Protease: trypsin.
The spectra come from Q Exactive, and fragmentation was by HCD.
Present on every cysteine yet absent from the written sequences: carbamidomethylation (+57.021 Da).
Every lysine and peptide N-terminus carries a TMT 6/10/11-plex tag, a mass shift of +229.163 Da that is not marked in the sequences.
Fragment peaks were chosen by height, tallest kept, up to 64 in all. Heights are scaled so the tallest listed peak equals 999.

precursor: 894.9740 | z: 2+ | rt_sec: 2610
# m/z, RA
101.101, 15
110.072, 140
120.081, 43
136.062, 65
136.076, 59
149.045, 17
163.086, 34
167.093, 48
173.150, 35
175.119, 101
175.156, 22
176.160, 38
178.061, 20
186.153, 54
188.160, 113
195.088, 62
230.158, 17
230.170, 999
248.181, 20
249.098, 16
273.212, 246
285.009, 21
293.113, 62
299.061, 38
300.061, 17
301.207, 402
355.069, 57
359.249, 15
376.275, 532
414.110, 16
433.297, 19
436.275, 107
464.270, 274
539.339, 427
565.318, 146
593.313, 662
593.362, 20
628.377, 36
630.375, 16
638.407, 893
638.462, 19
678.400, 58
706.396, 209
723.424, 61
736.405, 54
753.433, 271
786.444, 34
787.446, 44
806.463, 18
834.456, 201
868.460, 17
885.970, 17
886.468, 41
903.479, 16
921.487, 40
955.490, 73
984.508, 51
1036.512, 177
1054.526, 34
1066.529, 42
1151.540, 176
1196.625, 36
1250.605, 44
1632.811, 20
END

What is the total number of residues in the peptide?
11 amino acid residues.

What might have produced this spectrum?
AYELQSDN[Deamidated]VYK
Confidence: secure, 99%

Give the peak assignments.
ion	m/z
immonium Y	136.076
whole tag	230.170
a1	273.212
int(YE)	293.113
b1	301.207
y1-NH3	359.249
y1	376.275
a2	436.275
b2	464.270
y2	539.339
a3	565.318
b3	593.313
y3	638.407
a4	678.400
b4	706.396
y4-NH3	736.405
y4	753.433
a5	806.463
b5	834.456
y5	868.460
parent-H2O++	885.970
parent-NH3++	886.468
b6-H2O	903.479
b6	921.487
y6	955.490
b7	1036.512
y7-NH3	1066.529
b8	1151.540
y8	1196.625
b9	1250.605